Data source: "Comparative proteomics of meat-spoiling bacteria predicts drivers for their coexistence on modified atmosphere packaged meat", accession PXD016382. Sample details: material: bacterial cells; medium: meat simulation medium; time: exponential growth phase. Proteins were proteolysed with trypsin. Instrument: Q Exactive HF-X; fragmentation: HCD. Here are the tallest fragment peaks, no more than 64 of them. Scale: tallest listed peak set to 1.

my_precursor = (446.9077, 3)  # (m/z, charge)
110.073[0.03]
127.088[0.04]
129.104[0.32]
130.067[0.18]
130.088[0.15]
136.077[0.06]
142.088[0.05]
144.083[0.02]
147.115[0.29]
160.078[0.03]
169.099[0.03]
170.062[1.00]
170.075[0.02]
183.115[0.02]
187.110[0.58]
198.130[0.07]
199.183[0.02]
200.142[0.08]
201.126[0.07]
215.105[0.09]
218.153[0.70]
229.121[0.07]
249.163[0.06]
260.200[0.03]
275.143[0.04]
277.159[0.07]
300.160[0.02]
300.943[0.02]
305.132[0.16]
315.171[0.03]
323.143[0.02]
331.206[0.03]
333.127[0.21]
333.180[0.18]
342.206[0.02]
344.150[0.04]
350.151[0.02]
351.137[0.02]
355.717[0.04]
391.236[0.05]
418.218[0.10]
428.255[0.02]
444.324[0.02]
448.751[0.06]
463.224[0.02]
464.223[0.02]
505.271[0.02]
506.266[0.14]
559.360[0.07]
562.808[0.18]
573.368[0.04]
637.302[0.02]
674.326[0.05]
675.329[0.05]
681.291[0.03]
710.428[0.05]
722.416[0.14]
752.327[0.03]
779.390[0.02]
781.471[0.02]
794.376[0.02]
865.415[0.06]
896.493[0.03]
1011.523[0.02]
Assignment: DVLDDAHELALK
Posterior probability: 0.99
Molecular formula: C58H95N15O21; Theoretical neutral mass: 1337.6827 Da; Precursor error: +13.9 ppm; Neutral mass: 1337.701 Da; Order not fixed by the main ion series: D1-V2, L9-A10
Peaks accounted for: [(110.07, "Imm-H"), (129.10, "y1-H2O"), (130.09, "y1-NH3"), (147.12, "y1"), (187.11, "a2"), (215.11, "b2"), (260.20, "y2"), (344.15, "internal-LDD"), (355.72, "y6++"), (391.24, "y7++"), (444.32, "y4"), (448.75, "y8++"), (506.27, "y9++"), (562.81, "y10++"), (573.37, "y5"), (710.43, "y6"), (781.47, "y7"), (896.49, "y8"), (1011.52, "y9")]